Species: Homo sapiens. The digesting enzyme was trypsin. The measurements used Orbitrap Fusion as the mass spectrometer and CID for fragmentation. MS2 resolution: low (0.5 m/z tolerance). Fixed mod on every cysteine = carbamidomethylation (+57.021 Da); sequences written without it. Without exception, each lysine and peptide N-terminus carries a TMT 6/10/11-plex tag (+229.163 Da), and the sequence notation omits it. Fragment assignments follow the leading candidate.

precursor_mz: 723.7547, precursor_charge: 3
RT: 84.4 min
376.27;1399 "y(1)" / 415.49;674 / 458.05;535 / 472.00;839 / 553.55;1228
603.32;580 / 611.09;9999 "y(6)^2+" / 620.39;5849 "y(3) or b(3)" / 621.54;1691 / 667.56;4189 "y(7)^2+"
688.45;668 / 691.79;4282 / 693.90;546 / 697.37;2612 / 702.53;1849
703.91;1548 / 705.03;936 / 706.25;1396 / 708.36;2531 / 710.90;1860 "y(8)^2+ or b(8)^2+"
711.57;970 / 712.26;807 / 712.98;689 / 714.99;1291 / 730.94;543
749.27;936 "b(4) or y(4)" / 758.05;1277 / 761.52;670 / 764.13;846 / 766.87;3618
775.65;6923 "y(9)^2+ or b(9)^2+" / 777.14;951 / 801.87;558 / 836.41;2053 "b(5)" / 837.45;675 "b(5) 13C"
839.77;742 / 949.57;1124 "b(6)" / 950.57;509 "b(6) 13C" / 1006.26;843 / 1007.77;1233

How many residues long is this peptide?
The peptide is 12 residues long.

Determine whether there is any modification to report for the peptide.
No.

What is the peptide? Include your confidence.
- NLYESIKNEPFK (99%)

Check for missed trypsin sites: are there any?
1 in total, after K7.